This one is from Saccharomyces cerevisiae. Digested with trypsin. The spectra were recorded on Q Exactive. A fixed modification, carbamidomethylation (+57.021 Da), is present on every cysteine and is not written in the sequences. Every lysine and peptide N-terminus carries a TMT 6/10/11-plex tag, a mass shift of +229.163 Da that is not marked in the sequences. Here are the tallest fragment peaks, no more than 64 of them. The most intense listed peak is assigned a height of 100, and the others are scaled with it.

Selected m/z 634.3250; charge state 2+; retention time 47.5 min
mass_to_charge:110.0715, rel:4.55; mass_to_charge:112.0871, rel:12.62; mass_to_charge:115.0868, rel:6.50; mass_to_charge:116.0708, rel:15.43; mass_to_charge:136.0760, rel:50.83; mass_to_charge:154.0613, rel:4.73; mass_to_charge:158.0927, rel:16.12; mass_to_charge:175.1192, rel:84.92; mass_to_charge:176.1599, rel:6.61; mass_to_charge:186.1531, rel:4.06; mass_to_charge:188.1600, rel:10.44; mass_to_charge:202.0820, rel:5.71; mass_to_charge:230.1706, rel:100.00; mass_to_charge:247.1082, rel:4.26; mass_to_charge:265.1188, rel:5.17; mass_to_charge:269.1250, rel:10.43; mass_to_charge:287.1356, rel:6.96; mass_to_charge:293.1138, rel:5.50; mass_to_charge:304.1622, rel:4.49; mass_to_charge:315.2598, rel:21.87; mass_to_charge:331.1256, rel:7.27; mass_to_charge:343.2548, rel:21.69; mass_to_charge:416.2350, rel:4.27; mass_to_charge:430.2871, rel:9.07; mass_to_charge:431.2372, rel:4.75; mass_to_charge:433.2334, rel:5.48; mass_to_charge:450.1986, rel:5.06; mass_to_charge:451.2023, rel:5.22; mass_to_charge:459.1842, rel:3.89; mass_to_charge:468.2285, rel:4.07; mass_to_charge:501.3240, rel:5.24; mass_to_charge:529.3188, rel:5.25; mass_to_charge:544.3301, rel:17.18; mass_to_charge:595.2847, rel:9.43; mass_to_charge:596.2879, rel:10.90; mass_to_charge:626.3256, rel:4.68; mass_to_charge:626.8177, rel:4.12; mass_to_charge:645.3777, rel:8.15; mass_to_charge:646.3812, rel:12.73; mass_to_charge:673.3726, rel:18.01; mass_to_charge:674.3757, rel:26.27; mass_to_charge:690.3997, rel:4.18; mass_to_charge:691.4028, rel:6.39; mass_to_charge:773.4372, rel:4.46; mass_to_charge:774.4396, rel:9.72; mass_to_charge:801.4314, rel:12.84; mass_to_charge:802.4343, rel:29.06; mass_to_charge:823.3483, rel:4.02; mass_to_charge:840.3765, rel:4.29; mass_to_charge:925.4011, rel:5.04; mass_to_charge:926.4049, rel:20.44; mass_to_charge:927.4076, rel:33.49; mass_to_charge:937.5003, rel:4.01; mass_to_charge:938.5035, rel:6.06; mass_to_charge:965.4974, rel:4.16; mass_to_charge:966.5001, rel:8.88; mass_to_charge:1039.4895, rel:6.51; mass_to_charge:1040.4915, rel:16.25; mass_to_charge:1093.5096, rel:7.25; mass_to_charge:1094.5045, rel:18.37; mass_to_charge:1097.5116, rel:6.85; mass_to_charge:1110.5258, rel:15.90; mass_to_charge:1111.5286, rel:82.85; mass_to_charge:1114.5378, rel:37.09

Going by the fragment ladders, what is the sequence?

With m/z 634.3250 and charge 2+, the precursor has a neutral mass of 1266.635 Da.

y series from the C-terminal end, starting value H2O + H+ (19.018):
y1 175.1192: +156.1014 = R
y2 304.1622: +129.0430 = E
y4 595.2847: +291.1225 = perhaps Q + Y (order unknown)
y 925.4011: +330.1164 = a stretch that the mass alone does not identify
Subtract the last y ion from the whole peptide (MH+): 342.24 = L/I with the terminal +229.16

b ladder (N-terminus first), start = proton (1.007):
b1 343.2548: +342.2475 = L/I with the terminal +229.16
b2 430.2871: +87.0323 = S
b3 544.3301: +114.0430 = N
b4 673.3726: +129.0425 = E
b5 801.4314: +128.0588 = Q
From the end of the b ladder to the whole peptide (MH+, less water): 448.20 = a stretch that the mass alone does not identify

Across the two ladders, b 801.4314 to the complement of y 304.1622: 163.06 = Y

Match: ISNEQYER, calculated mass 1266.641 Da. The mass differences alone cannot distinguish L from I.

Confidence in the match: 99%
Fragment matches: [(112.0871, "imm(R-NH3)"), (136.0760, "imm(Y)"), (158.0927, "y_1-NH3"), (175.1192, "y_1"), (230.1706, "cleaved tag"), (287.1356, "y_2-NH3"), (304.1622, "y_2"), (315.2598, "a_1"), (331.1256, "SNE internal"), (343.2548, "b_1"), (430.2871, "b_2"), (450.1986, "y_3-NH3"), (459.1842, "SNEQ internal"), (544.3301, "b_3"), (595.2847, "y_4"), (645.3777, "a_4"), (673.3726, "b_4"), (773.4372, "a_5"), (801.4314, "b_5"), (925.4011, "y_7")]